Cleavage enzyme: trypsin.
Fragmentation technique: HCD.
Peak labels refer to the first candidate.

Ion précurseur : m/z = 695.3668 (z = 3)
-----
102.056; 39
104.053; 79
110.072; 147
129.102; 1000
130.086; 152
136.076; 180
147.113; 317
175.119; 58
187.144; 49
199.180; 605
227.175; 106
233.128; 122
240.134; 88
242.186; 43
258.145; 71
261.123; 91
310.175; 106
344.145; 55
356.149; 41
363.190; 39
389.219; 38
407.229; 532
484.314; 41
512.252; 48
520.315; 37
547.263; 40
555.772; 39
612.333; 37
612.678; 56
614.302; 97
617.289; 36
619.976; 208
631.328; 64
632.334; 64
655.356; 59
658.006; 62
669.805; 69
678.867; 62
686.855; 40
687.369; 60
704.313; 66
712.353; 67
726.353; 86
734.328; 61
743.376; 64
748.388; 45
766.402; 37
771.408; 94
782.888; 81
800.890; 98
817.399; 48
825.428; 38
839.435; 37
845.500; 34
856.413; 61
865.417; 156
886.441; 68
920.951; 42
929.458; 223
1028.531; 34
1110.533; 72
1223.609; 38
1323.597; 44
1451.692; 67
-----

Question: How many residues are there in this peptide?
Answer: The peptide has 17 residues.

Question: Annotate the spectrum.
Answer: [(147.113, "y1"), (310.175, "y2"), (407.229, "y3"), (520.315, "y4"), (771.408, "y6"), (886.441, "y7"), (512.252, "y8^2+"), (1110.533, "y9"), (555.772, "y9^2+"), (1223.609, "y10"), (743.376, "y12^2+"), (800.890, "y13^2+"), (865.417, "y14^2+"), (929.458, "y15^2+"), (619.976, "y15^3+"), (227.175, "b2"), (484.314, "b4"), (782.888, "b13^2+"), (839.435, "b14^2+"), (129.102, "y1-H2O"), (130.086, "y1-NH3"), (389.219, "y3-H2O"), (547.263, "y9-NH3^2+"), (856.413, "y14-H2O^2+"), (920.951, "y15-NH3^2+"), (199.180, "a2"), (233.128, "int(PY-CO)"), (240.134, "int(KE-H2O)"), (242.186, "int(IK)"), (258.145, "int(KE)"), (261.123, "int(PY)"), (344.145, "int(EDV)"), (102.056, "immonium E"), (110.072, "immonium H"), (136.076, "immonium Y")]

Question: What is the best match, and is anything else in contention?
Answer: LIKEDVYLSHDHNIPYK 99%